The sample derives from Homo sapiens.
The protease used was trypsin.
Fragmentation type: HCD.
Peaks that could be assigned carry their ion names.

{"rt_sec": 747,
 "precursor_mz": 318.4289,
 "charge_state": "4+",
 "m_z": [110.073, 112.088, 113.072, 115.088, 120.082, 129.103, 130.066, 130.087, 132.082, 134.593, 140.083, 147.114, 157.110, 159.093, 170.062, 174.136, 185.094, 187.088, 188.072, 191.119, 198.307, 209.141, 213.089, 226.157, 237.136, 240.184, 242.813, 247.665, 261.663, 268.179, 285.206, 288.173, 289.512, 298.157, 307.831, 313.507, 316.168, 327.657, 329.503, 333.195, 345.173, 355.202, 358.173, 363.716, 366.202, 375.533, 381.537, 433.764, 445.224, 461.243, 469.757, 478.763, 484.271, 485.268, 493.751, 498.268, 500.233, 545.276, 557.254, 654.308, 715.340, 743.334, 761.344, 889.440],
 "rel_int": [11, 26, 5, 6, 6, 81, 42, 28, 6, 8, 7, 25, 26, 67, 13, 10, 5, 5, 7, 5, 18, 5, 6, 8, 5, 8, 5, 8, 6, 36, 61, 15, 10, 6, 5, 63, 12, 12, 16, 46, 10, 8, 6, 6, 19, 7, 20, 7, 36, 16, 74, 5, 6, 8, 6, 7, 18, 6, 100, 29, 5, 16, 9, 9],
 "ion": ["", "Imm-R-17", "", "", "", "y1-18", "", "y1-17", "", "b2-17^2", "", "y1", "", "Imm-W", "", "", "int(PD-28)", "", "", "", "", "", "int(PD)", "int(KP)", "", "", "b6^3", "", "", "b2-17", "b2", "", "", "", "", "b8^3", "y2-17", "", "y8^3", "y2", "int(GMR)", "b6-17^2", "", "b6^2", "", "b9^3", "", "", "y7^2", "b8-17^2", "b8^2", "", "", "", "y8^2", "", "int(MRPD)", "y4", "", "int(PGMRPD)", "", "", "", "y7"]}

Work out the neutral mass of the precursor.
It is 1269.686 Da, since (m/z − 1.00728) × 4 gives that value.

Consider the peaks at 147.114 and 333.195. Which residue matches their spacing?
That is a gap of 186.081, so it matches tryptophan (W) (residue mass 186.079).

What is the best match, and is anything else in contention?
RKPGMRPDWK [98%]

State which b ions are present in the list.
b2, b6, b8 and b9.